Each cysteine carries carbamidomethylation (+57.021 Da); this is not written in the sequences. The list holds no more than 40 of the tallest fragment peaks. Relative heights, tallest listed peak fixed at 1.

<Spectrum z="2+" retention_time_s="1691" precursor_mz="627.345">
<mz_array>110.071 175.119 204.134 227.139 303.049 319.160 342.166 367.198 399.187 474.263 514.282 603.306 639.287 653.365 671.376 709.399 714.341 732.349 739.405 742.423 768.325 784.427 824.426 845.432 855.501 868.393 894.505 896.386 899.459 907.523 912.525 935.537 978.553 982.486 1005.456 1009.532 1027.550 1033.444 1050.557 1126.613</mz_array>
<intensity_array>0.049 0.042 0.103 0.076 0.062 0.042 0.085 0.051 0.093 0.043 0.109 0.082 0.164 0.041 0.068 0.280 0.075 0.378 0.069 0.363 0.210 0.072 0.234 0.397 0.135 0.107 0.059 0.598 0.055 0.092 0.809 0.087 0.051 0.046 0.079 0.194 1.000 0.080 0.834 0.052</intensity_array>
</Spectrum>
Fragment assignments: 204.134 (y(2)); 319.160 (y(3)); 671.376 (y(6)); 742.423 (y(7)); 855.501 (y(8)); 912.525 (y(9)); 1027.550 (y(10)); 514.282 (y(10) 2+); 1126.613 (y(11)); 227.139 (b(2)); 342.166 (b(3)); 399.187 (b(4)); 739.405 (b(7)); 935.537 (b(9)); 1050.557 (b(10)); 653.365 (y(6)-H2O); 894.505 (y(9)-H2O); 1009.532 (y(10)-H2O)
Sequences that fit: {"(fo)-VVDGLARPVDGK": "moderate"}
Precursor neutral mass: 1252.675 Da

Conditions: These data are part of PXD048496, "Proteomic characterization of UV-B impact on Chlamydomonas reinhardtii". The biological source of the sample is Chlamydomonas reinhardtii. Protein cleavage by trypsin. The mass spectrometer was Q Exactive HF.